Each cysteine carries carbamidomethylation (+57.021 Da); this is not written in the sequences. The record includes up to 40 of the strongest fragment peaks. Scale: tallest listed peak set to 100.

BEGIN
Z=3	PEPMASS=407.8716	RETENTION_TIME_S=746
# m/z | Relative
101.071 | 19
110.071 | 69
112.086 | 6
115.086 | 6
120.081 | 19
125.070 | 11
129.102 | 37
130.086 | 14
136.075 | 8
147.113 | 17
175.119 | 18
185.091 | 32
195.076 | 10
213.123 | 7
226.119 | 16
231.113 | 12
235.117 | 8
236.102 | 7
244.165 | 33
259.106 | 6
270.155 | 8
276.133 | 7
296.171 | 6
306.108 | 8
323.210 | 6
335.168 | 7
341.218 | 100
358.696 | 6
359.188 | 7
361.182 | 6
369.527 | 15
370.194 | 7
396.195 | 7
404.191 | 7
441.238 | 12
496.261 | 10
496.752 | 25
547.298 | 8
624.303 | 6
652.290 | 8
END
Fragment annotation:
y_1 147.113
y_2 244.165
y_3 341.218
y_7(2+) 441.238
y_9(3+) 369.527
y_1-H2O 129.102
y_1-NH3 130.086
y_3-H2O 323.210
y_6-NH3(2+) 359.188
y_8-NH3(2+) 496.752
b_2-H2O 195.076
a_2 185.091
int. PQ 226.119
int. HP 235.117
int. QF 276.133
int. QFQ 404.191
imm. Q 101.071
imm. H 110.071
imm. F 120.081
Ranking:
  DPQFQQHPPK - highly likely, 90%
Chemical formula: C55H80N16O16
Calculated mass: 1220.5938 Da
Precursor error: -0.7 ppm
Explained intensity: 73%
Bonds covered: 5 of 9
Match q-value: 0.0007
From protein: Isoform 3 of Calcium-binding tyrosine phosphorylation-regulated protein (CABYR, O75952-3)
Precursor neutral mass: 1220.593 Da
Residues the ladder does not order: P2-Q3, F4-H7

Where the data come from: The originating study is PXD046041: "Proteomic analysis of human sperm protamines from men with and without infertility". Origin (species): Homo sapiens. The sample: material: sperm; extract: acid-extracted protamines, gel bands of protamine 1 and 2. The peptides come from proteins digested with trypsin. The peptides were measured on Orbitrap Fusion Lumos.